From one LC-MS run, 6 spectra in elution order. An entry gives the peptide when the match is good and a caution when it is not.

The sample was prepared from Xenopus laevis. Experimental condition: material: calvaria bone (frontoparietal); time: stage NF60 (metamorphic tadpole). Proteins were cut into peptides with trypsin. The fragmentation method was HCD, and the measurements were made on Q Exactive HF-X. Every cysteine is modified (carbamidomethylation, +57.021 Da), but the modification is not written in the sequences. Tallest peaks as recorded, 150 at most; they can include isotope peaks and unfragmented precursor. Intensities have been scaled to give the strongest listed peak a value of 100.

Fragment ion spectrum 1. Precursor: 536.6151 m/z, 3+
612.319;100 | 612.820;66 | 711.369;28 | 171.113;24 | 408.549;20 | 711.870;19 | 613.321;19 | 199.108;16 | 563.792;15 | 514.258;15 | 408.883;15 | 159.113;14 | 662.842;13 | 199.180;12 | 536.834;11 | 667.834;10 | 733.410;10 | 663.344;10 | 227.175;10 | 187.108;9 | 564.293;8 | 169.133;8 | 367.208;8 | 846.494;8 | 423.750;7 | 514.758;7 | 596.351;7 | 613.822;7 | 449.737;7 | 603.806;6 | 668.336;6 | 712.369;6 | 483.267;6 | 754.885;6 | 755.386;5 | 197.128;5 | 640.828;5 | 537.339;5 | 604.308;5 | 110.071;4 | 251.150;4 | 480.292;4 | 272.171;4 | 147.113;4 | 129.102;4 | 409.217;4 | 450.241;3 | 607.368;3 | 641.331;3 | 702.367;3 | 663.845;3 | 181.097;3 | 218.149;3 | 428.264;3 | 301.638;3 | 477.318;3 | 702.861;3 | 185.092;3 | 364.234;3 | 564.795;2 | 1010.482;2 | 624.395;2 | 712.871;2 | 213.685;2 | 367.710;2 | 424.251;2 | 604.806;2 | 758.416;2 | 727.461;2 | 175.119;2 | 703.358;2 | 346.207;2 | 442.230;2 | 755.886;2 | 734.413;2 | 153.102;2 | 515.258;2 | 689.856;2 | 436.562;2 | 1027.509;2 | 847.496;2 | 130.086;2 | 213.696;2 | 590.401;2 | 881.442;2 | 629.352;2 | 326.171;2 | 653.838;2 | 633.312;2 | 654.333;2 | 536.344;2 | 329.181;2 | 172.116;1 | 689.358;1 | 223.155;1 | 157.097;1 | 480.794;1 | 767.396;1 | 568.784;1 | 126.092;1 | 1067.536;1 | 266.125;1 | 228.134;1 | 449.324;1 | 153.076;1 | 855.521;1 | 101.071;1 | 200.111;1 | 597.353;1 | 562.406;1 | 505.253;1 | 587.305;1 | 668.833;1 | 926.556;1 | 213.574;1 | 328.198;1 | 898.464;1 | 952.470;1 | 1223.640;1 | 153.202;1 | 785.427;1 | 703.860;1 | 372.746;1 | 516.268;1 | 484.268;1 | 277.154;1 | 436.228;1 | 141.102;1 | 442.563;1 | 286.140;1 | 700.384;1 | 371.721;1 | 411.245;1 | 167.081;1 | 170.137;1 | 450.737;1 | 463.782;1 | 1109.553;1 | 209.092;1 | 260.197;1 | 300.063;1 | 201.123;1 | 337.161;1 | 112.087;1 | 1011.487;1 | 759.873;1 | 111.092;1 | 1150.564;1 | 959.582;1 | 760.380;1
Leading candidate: VSPTPVENCPVRPR - secure
Modified residues: only the fixed ones | Chemical formula: C68H114N22O21S | Mass error: -0.9 ppm | Cleavages seen: 10 of 13 | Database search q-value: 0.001 | Order not fixed by the main ion series: N8-C9, P10-R12
Peaks accounted for: 112.087 [Imm-R-NH3], 157.097 [int. SP-CO], 159.113 [a2+], 167.081 [int. SP-H2O], 169.133 [int. PV-CO], 170.137 [int. PV-CO M+1], 171.113 [int. PT-CO], 172.116 [int. PT-CO M+1], 175.119 [y1+], 181.097 [int. PT-H2O], 185.092 [int. SP], 187.108 [b2+], 197.128 [int. PV], 199.108 [int. PT], 200.111 [int. PT M+1], 272.171 [y2+], 286.140 [int. SPT], 326.171 [int. PVE], 411.245 [y3-NH3+], 442.230 [y11+++], 442.563 [y11+++ M+1], 449.737 [y7++], 450.241 [y7++ M+1], 505.253 [y8-H2O++], 514.258 [y8++], 514.758 [y8++ M+1], 515.258 [y8++ M+2], 563.792 [y9++], 564.293 [y9++ M+1], 564.795 [y9++ M+2], 603.806 [y10-NH3++], 604.308 [y10-NH3++ M+1], 604.806 [y10-NH3++ M+2], 607.368 [y5-NH3+], 612.319 [y10++], 612.820 [y10++ M+1], 613.321 [y10++ M+2], 613.822 [y10++ M+3], 624.395 [y5+], 653.838 [y11-H2O++], 654.333 [y11-H2O++ M+1], 662.842 [y11++], 663.344 [y11++ M+1], 663.845 [y11++ M+2], 702.367 [y12-H2O++], 711.369 [y12++], 711.870 [y12++ M+1], 712.369 [y12++ M+2], 712.871 [y12++ M+3], 754.885 [y13++], 755.386 [y13++ M+1], 755.886 [y13++ M+2], 767.396 [y6-NH3+], 881.442 [y7-NH3+], 898.464 [y7+], 1010.482 [y8-NH3+], 1011.487 [y8-NH3+ M+1], 1027.509 [y8+], 1109.553 [y9-NH3+], 1223.640 [y10+]

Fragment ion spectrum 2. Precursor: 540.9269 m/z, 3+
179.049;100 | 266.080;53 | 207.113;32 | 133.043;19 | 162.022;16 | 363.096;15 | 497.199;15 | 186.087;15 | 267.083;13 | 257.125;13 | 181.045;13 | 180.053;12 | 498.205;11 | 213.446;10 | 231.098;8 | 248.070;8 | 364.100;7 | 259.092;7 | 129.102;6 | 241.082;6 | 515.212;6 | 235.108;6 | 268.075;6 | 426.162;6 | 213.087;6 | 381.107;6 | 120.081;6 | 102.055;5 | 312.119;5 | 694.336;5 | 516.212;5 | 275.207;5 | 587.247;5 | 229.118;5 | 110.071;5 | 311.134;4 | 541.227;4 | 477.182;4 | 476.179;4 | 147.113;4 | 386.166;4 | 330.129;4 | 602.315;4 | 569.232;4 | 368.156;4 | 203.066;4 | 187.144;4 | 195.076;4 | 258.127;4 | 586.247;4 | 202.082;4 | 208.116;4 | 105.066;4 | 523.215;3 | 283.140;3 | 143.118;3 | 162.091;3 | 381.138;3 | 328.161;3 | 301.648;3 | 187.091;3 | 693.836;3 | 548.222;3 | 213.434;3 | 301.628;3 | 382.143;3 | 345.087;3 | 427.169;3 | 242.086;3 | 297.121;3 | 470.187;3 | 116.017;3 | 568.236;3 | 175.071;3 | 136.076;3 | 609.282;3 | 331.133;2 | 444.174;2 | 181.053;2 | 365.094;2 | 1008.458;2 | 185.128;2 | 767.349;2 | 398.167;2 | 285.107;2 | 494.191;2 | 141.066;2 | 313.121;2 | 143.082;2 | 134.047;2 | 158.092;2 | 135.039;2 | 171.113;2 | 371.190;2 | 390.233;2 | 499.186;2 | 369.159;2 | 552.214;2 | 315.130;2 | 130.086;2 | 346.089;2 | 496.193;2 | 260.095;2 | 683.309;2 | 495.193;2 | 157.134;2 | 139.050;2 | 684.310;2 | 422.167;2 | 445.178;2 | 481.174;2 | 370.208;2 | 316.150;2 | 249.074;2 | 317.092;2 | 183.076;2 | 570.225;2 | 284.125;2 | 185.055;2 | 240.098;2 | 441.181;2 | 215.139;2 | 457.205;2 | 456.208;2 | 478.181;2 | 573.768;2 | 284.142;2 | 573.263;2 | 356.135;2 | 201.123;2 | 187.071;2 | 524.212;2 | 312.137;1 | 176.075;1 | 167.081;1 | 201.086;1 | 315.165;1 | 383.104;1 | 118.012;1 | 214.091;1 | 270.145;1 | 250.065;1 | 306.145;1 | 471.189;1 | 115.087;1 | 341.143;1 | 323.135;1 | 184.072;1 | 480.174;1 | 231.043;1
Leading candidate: SFAVAHW(diox)STPDDKK - uncertain
Peaks accounted for: 110.071 [Imm-H], 120.081 [Imm-F], 129.102 [y1-H2O+], 130.086 [y1-NH3+], 147.113 [y1+], 207.113 [a2+], 208.116 [a2+ M+1], 235.108 [b2+], 275.207 [y2+], 306.145 [b3+], 390.233 [y3+], 573.263 [y9++], 573.768 [y9++ M+1], 602.315 [y5+], 693.836 [y12++], 1008.458 [y8+]

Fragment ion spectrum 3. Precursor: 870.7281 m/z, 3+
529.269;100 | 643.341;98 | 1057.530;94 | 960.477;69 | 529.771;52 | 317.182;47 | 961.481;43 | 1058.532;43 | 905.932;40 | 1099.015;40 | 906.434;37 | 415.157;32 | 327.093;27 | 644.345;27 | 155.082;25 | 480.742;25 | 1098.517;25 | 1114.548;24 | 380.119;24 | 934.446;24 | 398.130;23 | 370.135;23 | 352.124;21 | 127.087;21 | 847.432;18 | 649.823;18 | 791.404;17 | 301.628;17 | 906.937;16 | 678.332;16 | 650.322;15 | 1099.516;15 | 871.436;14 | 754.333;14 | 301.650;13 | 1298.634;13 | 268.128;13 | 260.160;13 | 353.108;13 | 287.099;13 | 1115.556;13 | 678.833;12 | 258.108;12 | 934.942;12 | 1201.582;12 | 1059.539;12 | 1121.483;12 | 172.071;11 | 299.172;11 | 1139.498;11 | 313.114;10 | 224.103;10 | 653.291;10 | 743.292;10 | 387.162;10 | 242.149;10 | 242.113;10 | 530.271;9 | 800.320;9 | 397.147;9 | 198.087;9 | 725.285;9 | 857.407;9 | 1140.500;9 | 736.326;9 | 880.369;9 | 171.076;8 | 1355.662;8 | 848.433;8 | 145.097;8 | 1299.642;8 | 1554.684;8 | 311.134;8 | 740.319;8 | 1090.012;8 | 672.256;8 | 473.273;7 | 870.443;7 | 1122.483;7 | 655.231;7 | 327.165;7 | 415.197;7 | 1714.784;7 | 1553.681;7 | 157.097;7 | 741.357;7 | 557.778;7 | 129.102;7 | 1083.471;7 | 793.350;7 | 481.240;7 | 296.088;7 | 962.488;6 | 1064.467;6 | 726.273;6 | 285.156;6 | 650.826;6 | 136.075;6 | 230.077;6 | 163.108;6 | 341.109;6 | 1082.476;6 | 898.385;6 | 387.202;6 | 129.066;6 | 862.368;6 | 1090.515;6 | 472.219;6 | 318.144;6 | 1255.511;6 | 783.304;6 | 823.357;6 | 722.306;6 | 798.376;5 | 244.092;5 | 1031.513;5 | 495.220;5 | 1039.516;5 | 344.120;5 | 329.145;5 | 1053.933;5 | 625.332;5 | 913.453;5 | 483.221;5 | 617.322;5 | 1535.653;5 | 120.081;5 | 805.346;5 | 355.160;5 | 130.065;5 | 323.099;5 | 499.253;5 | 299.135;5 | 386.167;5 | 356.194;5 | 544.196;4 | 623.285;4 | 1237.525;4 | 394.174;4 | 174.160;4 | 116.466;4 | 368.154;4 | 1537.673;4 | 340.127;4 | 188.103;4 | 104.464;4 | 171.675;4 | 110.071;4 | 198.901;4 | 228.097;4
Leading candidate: GNDGAP(ox)GSAGPP(ox)GSTGPSGPP(ox)GFP(ox)GGVGP(ox)K - favoured
Peaks accounted for: 120.081 [Imm-F], 127.087 [int. GP-CO], 129.066 [int. GA], 129.102 [y1-H2O+], 155.082 [int. GP], 157.097 [int. GV], 171.076 [int. P(ox)G], 172.071 [b2+], 228.097 [int. P(ox)GG], 230.077 [int. ND], 242.113 [int. GAP(ox)], 242.149 [y2-H2O+], 244.092 [int. DGA], 258.108 [int. P(ox)GS], 260.160 [y2+], 268.128 [int. GPP(ox)], 287.099 [b3+], 299.135 [int. GAP(ox)G], 299.172 [y3-H2O+], 317.182 [y3+], 318.144 [int. P(ox)GF], 327.093 [b4-NH3+], 327.165 [int. P(ox)GGV], 329.145 [int. AP(ox)GS], 344.120 [b4+], 355.160 [int. PP(ox)GS], 386.167 [int. P(ox)GSAG], 387.162 [a5+], 397.147 [b5-H2O+], 398.130 [b5-NH3+], 415.157 [b5+], 415.197 [int. PP(ox)GF], 473.273 [y5+], 480.742 [y10++], 481.240 [y10++ M+1], 483.221 [int. P(ox)GSAGP], 529.269 [y11++], 529.771 [y11++ M+1], 530.271 [y11++ M+2], 557.778 [y12++], 643.341 [y7+], 644.345 [y7+ M+1], 649.823 [y14++], 650.322 [y14++ M+1], 650.826 [y14++ M+2], 655.231 [b8-NH3+], 672.256 [b8+], 678.332 [y15++], 678.833 [y15++ M+1], 725.285 [b9-H2O+], 726.273 [b9-NH3+], 743.292 [b9+], 800.320 [b10+], 847.432 [y9+], 848.433 [y9+ M+1], 857.407 [y19++], 905.932 [y20++], 906.434 [y20++ M+1], 906.937 [y20++ M+2], 934.446 [y21++], 934.942 [y21++ M+1], 960.477 [y10+], 961.481 [y10+ M+1], 962.488 [y10+ M+2], 1057.530 [y11+], 1058.532 [y11+ M+1], 1059.539 [y11+ M+2], 1098.517 [y25++], 1099.015 [y25++ M+1], 1099.516 [y25++ M+2], 1114.548 [y12+], 1115.556 [y12+ M+1], 1201.582 [y13+], 1255.511 [b15+], 1298.634 [y14+], 1299.642 [y14+ M+1], 1355.662 [y15+]

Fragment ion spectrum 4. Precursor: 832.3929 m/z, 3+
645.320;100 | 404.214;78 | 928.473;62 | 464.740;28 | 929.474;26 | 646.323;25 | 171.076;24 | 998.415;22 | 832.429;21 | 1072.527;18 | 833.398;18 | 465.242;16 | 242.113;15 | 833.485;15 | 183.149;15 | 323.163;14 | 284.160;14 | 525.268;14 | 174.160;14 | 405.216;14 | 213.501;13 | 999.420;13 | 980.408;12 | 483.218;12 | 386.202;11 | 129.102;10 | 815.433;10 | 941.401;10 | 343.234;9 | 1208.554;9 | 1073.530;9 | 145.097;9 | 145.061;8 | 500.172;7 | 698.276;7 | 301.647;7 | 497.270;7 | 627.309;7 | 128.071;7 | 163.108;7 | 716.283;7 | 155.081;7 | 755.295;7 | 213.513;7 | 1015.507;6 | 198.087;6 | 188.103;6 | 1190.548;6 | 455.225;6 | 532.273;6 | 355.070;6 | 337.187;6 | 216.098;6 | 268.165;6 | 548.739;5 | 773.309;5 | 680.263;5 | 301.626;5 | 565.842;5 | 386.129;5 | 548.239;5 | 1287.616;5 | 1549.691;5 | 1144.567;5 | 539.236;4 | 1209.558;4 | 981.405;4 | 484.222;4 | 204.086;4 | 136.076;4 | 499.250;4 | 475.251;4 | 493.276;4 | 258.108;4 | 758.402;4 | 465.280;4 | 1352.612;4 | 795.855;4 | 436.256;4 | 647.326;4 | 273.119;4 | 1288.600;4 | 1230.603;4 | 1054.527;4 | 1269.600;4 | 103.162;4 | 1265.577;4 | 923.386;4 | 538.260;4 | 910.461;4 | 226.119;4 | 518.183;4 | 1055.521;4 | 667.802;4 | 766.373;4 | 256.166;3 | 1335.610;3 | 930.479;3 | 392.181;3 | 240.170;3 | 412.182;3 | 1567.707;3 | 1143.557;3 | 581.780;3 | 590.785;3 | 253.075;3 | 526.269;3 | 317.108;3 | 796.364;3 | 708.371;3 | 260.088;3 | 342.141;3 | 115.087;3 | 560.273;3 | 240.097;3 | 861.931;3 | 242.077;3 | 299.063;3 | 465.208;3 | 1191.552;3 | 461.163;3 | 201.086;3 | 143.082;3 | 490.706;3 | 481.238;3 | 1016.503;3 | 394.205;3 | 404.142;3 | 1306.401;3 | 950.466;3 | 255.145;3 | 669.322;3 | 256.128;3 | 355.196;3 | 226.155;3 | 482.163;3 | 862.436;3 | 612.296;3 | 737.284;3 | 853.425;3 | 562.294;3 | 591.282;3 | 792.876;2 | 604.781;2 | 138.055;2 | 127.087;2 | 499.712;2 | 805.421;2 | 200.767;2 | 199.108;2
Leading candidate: not identified

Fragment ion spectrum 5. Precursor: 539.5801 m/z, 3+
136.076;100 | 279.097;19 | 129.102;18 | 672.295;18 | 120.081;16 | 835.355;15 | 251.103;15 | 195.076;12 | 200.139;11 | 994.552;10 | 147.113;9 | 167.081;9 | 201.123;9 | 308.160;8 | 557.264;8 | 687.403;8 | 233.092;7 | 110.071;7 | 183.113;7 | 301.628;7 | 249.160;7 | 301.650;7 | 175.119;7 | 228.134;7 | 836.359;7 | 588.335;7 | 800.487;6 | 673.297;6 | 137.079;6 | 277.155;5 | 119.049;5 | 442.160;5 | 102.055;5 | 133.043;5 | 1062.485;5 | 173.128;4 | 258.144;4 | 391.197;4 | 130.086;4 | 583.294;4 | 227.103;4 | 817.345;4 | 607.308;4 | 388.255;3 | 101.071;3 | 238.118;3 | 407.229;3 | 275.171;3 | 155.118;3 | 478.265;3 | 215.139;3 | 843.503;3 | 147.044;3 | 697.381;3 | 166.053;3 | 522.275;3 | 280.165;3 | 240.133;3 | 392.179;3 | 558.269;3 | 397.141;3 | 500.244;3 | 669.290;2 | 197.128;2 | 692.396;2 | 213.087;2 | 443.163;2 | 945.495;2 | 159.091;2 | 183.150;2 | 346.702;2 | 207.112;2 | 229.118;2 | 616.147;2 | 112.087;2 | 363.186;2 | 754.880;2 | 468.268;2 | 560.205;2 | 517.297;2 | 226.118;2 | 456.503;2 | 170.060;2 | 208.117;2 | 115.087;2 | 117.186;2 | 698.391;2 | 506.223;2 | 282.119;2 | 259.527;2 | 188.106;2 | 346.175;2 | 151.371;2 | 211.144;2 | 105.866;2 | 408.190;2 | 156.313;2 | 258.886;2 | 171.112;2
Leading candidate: YDYLNIYN(deam)GHSEK - secure
Modified residues: deamidation on N8 | Chemical formula: C73H101N17O25 | Mass error: +1.9 ppm | Cleavages seen: 10 of 12 | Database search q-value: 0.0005 | Order not fixed by the main ion series: Y1-D2, S11-E12
Peaks accounted for: 102.055 [Imm-E], 110.071 [Imm-H], 129.102 [y1-H2O+], 130.086 [y1-NH3+], 136.076 [Imm-Y], 137.079 [Imm-Y M+1], 147.113 [y1+], 200.139 [int. LN-CO], 228.134 [int. LN], 249.160 [int. YL-CO], 251.103 [a2+], 258.144 [y2-H2O+], 277.155 [int. YL], 279.097 [b2+], 282.119 [int. GHS], 363.186 [y3+], 391.197 [int. YLN], 392.179 [int. DYL], 442.160 [b3+], 443.163 [b3+ M+1], 500.244 [y4+], 506.223 [int. DYLN], 557.264 [y5+], 558.269 [y5+ M+1], 669.290 [b5+], 672.295 [y6+], 673.297 [y6+ M+1], 817.345 [y7-H2O+], 835.355 [y7+], 836.359 [y7+ M+1], 1062.485 [y9+]

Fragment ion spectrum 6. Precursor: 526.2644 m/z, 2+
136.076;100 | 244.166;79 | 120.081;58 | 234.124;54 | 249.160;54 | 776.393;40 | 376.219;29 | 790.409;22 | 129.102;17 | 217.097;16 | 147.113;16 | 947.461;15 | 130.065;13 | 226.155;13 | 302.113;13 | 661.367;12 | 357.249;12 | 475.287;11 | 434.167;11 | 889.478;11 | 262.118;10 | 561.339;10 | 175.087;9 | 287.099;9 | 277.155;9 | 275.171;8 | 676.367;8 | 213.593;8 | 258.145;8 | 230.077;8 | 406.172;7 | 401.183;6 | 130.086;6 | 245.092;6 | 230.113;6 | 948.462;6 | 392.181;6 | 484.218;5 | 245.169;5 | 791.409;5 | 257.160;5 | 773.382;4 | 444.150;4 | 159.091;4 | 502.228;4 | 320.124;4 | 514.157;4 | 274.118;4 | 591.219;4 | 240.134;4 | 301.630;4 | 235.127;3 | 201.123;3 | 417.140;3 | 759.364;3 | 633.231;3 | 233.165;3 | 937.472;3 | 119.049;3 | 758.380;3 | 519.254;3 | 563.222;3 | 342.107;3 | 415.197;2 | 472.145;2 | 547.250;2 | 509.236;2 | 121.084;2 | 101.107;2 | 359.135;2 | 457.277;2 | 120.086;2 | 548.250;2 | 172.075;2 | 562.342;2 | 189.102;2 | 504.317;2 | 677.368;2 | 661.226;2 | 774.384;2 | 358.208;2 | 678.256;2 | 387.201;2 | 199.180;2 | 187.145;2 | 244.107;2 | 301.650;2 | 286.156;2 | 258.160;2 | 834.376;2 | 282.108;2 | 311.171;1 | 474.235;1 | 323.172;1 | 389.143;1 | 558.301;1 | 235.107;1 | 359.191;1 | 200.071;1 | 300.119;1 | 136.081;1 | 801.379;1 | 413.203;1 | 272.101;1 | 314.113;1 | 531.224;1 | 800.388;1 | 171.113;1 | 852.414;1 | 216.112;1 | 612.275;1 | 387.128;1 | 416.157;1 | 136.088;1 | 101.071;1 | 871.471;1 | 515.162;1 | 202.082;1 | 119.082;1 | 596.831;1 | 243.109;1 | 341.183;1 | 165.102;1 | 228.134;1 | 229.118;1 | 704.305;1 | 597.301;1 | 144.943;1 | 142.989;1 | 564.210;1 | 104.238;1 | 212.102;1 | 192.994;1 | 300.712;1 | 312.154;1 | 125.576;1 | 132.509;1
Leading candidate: NFNN(deam)GFLPK - secure
Modified residues: deamidation on N4 | Chemical formula: C49H70N12O14 | Mass error: +0.8 ppm | Cleavages seen: 8 of 8 | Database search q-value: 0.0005 | Order not fixed by the main ion series: none
Peaks accounted for: 101.107 [Imm-K], 120.081 [Imm-F], 121.084 [Imm-F M+1], 129.102 [y1-H2O+], 130.086 [y1-NH3+], 147.113 [y1+], 226.155 [y2-H2O+], 234.124 [a2+], 235.127 [a2+ M+1], 244.107 [b2-H2O+], 244.166 [y2+], 245.092 [b2-NH3+], 245.169 [y2+ M+1], 262.118 [b2+], 287.099 [int. NN(deam)G], 320.124 [int. N(deam)GF], 357.249 [y3+], 359.135 [b3-NH3+], 434.167 [int. FNN(deam)G], 504.317 [y4+], 561.339 [y5+], 562.342 [y5+ M+1], 676.367 [y6+], 677.368 [y6+ M+1], 678.256 [b6-NH3+], 773.382 [y7-NH3+], 774.384 [y7-NH3+ M+1], 790.409 [y7+], 791.409 [y7+ M+1], 937.472 [y8+]